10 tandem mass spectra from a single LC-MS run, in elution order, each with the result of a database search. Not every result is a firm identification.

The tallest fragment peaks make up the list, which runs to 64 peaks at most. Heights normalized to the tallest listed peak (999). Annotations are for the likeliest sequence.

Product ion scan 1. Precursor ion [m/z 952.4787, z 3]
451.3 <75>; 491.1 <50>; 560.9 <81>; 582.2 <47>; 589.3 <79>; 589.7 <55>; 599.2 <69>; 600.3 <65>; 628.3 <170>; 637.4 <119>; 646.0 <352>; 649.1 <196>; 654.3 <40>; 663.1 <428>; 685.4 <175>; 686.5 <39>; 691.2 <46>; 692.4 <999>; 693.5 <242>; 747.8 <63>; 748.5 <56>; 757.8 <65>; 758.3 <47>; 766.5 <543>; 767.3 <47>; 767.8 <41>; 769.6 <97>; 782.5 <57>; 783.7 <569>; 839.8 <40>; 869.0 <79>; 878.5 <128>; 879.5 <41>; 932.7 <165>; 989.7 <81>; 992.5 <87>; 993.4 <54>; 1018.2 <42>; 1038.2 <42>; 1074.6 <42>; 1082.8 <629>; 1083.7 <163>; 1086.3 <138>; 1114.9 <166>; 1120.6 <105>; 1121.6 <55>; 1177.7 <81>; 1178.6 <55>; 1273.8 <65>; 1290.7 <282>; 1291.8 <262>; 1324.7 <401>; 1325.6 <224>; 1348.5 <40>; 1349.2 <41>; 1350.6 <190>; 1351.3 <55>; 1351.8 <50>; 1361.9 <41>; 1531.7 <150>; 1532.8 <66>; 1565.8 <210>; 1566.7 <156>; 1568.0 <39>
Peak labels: y1 at 451.3 | y4 at 692.4 | y6 at 878.5 | y7 at 992.5 | y9 at 1177.7 | y10 at 1290.7 | y10++ at 646.0 | y13 at 1531.7 | y13++ at 766.5 | y20++ at 1086.3 | y21++ at 1114.9 | b2 at 491.1 | b3 at 628.3 | b4 at 685.4 | b5 at 782.5 | b11 at 1324.7 | b11++ at 663.1 | b13++ at 747.8 | b14 at 1565.8 | b14++ at 783.7 | b17++ at 932.7 | b18++ at 989.7 | b19++ at 1018.2 | b20++ at 1082.8 | b9++ or y8++ at 560.9 | y8 or b9 at 1120.6 | b4 isotope at 686.5 | y4 isotope at 693.5 | y6 isotope at 879.5 | y7 isotope at 993.4 | y9 isotope at 1178.6 | y10 isotope at 1291.8 | b11 isotope at 1325.6 | y13 isotope at 1532.8 | b14 isotope at 1566.7
Candidate: (+304.21)-GEHGPP(+15.99)GPAGFP(+15.99)GAP(+15.99)GQNGEP(+15.99)GAK(+304.21) (prob. 0.65) / (+304.21)-GEHGPPGP(+15.99)AGFP(+15.99)GAP(+15.99)GQNGEP(+15.99)GAK(+304.21) (prob. 0.05)
The fragments leave the site open.

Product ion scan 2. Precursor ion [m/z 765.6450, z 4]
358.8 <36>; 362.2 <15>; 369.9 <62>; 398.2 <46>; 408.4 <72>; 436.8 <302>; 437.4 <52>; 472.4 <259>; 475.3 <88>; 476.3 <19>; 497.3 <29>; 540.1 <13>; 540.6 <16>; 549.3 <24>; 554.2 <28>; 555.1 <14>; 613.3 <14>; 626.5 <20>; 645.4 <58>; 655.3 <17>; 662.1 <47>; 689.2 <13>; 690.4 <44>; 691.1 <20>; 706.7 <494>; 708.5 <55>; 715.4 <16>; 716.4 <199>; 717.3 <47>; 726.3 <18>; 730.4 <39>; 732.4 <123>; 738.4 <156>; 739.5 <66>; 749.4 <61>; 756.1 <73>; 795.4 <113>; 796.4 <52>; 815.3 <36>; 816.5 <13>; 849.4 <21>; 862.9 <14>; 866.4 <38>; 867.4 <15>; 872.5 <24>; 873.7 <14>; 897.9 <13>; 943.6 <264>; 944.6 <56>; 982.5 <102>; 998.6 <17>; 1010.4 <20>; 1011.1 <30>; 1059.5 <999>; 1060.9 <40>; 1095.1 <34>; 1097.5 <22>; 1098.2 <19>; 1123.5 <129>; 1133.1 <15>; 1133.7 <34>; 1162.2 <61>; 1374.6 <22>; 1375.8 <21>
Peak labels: y5 at 497.3 | y6 at 554.2 | y8 at 738.4 | y9 at 795.4 | y10 at 866.4 | y15++ at 626.5 | y23++ at 982.5 | y25++ at 1059.5 | y25+++ at 706.7 | y27++ at 1123.5 | b2 at 475.3 | b4 at 645.4 | b5 at 716.4 | b7 at 872.5 | b7++ at 436.8 | b8 at 943.6 | b8++ at 472.4 | y10-NH3 at 849.4 | b2 isotope at 476.3 | y6 isotope at 555.1 | b5 isotope at 717.3 | y8 isotope at 739.5 | y9 isotope at 796.4 | y10 isotope at 867.4 | b8 isotope at 944.6
Candidate: (+304.21)-GIP(+15.99)GAVGAPGPAGASGDRGEAGAAGPSGPAGPR (prob. 0.70)

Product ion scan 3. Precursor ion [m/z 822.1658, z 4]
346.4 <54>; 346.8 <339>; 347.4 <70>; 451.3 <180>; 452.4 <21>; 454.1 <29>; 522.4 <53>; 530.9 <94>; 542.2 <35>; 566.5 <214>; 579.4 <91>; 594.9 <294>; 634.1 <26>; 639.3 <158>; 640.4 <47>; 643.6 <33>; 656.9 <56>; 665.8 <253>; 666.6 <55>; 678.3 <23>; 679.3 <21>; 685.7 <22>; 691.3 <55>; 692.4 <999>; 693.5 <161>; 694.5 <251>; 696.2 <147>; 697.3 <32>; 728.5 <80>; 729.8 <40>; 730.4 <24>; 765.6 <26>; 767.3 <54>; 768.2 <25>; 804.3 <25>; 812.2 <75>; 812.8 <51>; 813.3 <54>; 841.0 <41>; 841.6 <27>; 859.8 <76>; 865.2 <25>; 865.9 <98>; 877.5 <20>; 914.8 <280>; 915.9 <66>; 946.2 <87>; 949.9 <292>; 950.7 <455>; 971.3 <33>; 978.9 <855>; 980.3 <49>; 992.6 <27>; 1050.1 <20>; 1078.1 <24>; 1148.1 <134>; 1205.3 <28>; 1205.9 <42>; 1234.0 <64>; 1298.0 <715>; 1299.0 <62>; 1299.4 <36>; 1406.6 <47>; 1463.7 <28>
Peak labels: y1 at 451.3 | y2 at 522.4 | y3 at 579.4 | y4 at 692.4 | y4++ at 346.8 | y6 at 877.5 | y7 at 992.6 | y11++ at 665.8 | y12++ at 694.5 | y21++ at 1078.1 | b8++ at 530.9 | b9++ at 566.5 | b10++ at 594.9 | b13++ at 728.5 | b16++ at 841.0 | b17++ at 914.8 | b18++ at 949.9 | b19++ at 978.9 | b24++ at 1205.3 | b26++ at 1298.0 | y1 isotope at 452.4 | y4 isotope at 693.5
Candidate: (+304.21)-GAP(+15.99)GDRGEAGPP(+15.99)GPAGFAGPP(+15.99)GADGQP(+15.99)GAK(+304.21) (prob. 0.70)

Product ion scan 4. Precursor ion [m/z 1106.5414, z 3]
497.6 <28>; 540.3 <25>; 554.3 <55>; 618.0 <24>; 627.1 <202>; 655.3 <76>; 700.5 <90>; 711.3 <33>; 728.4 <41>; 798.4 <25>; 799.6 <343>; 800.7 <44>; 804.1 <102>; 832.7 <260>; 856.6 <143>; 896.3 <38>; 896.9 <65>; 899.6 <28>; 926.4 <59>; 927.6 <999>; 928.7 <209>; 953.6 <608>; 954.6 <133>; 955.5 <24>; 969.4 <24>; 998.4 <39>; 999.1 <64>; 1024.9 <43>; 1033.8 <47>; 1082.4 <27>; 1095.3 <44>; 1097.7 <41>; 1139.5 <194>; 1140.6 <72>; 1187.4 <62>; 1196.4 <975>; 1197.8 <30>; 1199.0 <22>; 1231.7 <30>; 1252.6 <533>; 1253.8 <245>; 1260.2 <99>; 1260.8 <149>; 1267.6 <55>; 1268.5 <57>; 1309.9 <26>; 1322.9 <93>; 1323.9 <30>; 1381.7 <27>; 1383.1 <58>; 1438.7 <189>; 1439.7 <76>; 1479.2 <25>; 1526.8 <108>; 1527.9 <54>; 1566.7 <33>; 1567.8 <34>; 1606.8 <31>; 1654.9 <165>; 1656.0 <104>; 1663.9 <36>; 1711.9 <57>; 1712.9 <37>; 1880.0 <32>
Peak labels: none
Candidate: unassigned

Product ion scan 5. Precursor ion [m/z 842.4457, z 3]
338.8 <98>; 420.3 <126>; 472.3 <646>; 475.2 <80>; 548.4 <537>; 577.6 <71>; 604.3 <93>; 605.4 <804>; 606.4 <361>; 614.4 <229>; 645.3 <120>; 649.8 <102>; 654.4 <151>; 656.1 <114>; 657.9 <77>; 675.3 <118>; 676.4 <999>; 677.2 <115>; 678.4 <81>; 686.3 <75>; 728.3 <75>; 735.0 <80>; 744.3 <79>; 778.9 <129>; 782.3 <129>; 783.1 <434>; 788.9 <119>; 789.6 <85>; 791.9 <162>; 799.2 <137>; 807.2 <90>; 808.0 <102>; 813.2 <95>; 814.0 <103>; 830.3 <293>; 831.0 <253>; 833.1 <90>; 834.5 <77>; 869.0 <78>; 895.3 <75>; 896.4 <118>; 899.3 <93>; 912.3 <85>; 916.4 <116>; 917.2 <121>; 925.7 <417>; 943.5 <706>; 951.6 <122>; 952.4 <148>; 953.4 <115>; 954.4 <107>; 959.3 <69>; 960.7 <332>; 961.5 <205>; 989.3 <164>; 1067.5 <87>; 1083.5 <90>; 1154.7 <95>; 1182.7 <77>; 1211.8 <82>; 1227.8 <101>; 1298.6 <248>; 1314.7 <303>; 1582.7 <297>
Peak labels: y2 at 548.4 | y3 at 605.4 | y4 at 676.4 | y4++ at 338.8 | y5 at 789.6 | y7 at 943.5 | y7++ at 472.3 | y10 at 1227.8 | y10++ at 614.4 | y11 at 1314.7 | y11++ at 657.9 | y12++ at 686.3 | y17++ at 899.3 | b1 at 420.3 | b5 at 728.3 | b7 at 896.4 | b9 at 1067.5 | b10 at 1154.7 | b11 at 1211.8 | b12 at 1298.6 | b12++ at 649.8 | b14++ at 735.0 | b15 at 1582.7 | b15++ at 791.9 | b17++ at 869.0 | b18++ at 925.7 | b19++ at 960.7 | b15-H2O++ at 783.1 | y4 isotope at 677.2
Candidate: (+304.21)-DGPPGPAGNSGSP(+15.99)GNPGIAGPK(+304.21) (prob. 0.50) / (+304.21)-DGPP(+15.99)GPAGNSGSPGNPGIAGPK(+304.21) (prob. 0.15)
The fragments leave the site open.

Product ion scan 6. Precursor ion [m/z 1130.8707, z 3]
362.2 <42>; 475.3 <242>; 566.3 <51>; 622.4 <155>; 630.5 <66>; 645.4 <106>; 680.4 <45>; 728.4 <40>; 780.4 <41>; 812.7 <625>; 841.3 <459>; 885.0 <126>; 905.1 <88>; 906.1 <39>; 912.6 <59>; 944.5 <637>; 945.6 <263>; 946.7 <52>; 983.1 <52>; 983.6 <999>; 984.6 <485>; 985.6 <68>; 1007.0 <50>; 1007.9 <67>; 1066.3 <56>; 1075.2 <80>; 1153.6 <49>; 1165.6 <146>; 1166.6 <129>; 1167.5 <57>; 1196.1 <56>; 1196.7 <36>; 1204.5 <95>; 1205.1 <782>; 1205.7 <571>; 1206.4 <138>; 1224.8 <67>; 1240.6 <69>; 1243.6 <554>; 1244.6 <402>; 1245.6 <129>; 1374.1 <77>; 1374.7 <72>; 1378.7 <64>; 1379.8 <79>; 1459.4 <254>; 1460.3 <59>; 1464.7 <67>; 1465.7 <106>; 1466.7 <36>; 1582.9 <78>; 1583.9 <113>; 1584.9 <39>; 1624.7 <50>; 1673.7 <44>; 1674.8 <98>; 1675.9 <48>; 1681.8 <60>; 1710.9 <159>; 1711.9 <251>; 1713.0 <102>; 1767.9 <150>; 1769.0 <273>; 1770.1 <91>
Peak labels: y10 at 944.5 | y13 at 1243.6 | y13++ at 622.4 | y17++ at 812.7 | y18++ at 841.3 | y19++ at 905.1 | y21++ at 1007.0 | y25++ at 1204.5 | y29++ at 1374.1 | b1 at 362.2 | b2 at 475.3 | b4 at 645.4 | b7 at 912.6 | b8 at 983.6 | b10 at 1153.6 | b12 at 1378.7 | b14 at 1582.9 | b15 at 1710.9 | b16 at 1767.9 | y10 isotope at 945.6 | b8 isotope at 984.6 | y13 isotope at 1244.6
Candidate: (+304.21)-GLP(+15.99)GPP(+15.99)GAP(+15.99)GPQGFQGPPGEP(+15.99)GEP(+15.99)GGSGPM(+15.99)GPR (prob. 0.15) / (+304.21)-GLP(+15.99)GPP(+15.99)GAP(+15.99)GPQGFQGPPGEP(+15.99)GEP(+15.99)GGSGP(+15.99)MGPR (prob. 0.10) / (+304.21)-GLP(+15.99)GPP(+15.99)GAP(+15.99)GPQGFQGPPGEP(+15.99)GEP(+15.99)GGSGPMGP(+15.99)R (prob. 0.10)
The fragments leave the site open.

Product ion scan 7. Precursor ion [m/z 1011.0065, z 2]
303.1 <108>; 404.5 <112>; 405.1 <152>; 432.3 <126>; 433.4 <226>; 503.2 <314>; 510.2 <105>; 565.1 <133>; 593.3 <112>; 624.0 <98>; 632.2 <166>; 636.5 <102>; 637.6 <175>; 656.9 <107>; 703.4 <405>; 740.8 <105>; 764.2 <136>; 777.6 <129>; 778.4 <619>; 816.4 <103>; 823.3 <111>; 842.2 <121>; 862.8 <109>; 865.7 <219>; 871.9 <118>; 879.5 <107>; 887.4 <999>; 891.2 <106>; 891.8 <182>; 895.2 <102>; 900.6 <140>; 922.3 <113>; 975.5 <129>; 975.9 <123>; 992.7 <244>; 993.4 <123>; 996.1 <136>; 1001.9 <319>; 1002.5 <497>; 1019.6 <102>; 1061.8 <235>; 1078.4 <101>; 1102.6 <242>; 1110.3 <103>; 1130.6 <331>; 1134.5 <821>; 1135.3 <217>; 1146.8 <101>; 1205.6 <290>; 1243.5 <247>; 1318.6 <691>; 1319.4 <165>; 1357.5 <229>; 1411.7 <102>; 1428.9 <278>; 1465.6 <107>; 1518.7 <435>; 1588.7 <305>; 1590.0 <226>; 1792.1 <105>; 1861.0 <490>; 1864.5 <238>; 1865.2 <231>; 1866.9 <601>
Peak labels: y2 at 303.1 | y3 at 432.3 | y4 at 503.2 | y5 at 632.2 | y6 at 703.4 | y7 at 816.4 | y8 at 887.4 | y10 at 1130.6 | y11 at 1243.5 | y12 at 1357.5 | y13 at 1428.9 | y14 at 1588.7 | b1 at 433.4 | b2 at 593.3 | b4 at 778.4 | b6 at 1019.6 | b7 at 1134.5 | b8 at 1205.6 | b9 at 1318.6 | b11 at 1518.7 | b12 at 1590.0 | y13-NH3 at 1411.7 | a1 at 405.1 | a3 at 636.5 | p-H2O++ at 1001.9 | b7 isotope at 1135.3 | b9 isotope at 1319.4
Candidate: (+304.21)-QC(+57.02)ANLQN(+0.98)AIAEAEQR (prob. 0.99)

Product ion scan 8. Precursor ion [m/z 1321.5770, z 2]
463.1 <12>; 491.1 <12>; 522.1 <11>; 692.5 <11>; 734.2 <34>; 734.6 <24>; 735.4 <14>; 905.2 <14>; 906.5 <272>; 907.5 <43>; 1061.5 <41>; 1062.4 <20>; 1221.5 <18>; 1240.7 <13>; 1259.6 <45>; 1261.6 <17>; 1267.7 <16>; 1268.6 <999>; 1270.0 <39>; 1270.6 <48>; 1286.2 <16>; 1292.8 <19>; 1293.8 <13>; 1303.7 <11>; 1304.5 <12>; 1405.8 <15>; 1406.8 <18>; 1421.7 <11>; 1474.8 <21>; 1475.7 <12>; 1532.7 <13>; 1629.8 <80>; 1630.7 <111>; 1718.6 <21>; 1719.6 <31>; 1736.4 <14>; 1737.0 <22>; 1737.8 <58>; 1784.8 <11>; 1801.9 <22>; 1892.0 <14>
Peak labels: y9 at 1061.5 | b6 at 906.5 | b10 at 1421.7 | y14-H2O at 1718.6 | y14-NH3 at 1719.6 | b6 isotope at 907.5 | y9 isotope at 1062.4
Candidate: (+304.21)-GEGWGDP(+15.99)C(+57.02)ELC(+57.02)PTEPDEAFR (prob. 0.35)

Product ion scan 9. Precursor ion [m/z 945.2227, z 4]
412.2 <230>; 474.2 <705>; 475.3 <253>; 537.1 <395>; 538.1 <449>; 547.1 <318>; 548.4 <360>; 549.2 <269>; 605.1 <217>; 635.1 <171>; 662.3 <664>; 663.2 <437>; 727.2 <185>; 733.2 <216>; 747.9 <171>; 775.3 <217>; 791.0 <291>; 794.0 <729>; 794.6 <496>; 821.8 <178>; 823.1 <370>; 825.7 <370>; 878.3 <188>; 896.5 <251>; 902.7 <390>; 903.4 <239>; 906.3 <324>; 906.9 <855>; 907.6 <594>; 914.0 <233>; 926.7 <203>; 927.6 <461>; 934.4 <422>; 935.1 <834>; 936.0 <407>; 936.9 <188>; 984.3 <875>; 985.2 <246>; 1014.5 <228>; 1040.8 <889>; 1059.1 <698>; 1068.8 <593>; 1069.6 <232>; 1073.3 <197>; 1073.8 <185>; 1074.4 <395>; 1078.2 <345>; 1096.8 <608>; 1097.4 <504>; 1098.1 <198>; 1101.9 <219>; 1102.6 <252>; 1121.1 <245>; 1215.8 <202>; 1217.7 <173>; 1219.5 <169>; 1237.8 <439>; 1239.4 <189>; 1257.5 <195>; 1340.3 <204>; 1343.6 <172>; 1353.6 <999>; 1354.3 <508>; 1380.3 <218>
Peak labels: y4 at 474.2 | y5 at 605.1 | y6 at 662.3 | y8 at 903.4 | y10 at 1073.3 | y12 at 1217.7 | y17++ at 821.8 | y19++ at 906.9 | y21++ at 984.3 | y24++ at 1096.8 | y32+++ at 1078.2 | b12++ at 794.0 | b16++ at 935.1 | b19++ at 1068.8 | b23++ at 1237.8 | b26++ at 1353.6 | y4 isotope at 475.3
Candidate: (+304.21)-GGAGPP(+15.99)GPEGGK(+304.21)GPAGPP(+15.99)GPP(+15.99)GASGSP(+15.99)GLQGMP(+15.99)GER (prob. 0.35)

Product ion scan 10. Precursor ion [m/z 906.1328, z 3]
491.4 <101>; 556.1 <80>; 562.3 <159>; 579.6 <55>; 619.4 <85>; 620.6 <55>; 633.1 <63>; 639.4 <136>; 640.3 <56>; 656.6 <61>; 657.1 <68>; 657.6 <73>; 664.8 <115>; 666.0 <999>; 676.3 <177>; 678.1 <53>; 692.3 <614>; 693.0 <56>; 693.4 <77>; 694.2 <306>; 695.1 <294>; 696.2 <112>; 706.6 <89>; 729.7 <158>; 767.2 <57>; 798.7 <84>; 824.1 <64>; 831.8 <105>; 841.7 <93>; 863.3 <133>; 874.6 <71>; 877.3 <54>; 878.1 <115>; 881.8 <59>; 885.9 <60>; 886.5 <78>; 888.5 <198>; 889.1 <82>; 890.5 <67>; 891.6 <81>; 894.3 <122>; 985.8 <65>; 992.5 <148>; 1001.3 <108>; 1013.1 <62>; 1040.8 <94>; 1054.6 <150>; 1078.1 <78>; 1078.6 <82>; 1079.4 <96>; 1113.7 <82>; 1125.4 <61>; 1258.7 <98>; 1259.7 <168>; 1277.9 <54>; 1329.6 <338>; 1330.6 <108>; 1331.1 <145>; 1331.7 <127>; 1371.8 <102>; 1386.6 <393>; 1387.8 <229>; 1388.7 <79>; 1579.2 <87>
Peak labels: y4 at 692.3 | y6 at 877.3 | y7 at 992.5 | y13++ at 729.7 | y15++ at 831.8 | y19++ at 1001.3 | y21++ at 1078.1 | y22++ at 1113.7 | b2 at 491.4 | b3 at 562.3 | b4 at 619.4 | b7 at 886.5 | b9 at 1054.6 | b11 at 1258.7 | b12 at 1329.6 | b13 at 1386.6 | b15++ at 798.7 | b17++ at 863.3 | b20++ at 1013.1 | y12++ or b13++ at 694.2
Candidate: (+304.21)-GEAGPP(+15.99)GPAGFAGPP(+15.99)GADGQP(+15.99)GAK(+304.21) (prob. 0.65)

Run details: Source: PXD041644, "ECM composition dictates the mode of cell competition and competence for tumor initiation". Sample source (organism): Mus musculus. Quantitative proteomics of mouse ear and back skin dermis, with and without oncogenic SmoM2 expression, to test whether dermis composition differs between skin regions and affects basal cell carcinoma initiation. The 12 samples were TMT-labelled, pooled and fractionated. The sample: material: dermis. Digestion of the proteins employed trypsin. Acquired on Orbitrap Fusion Lumos with CID. Expect fragment mass errors of up to 0.5 m/z.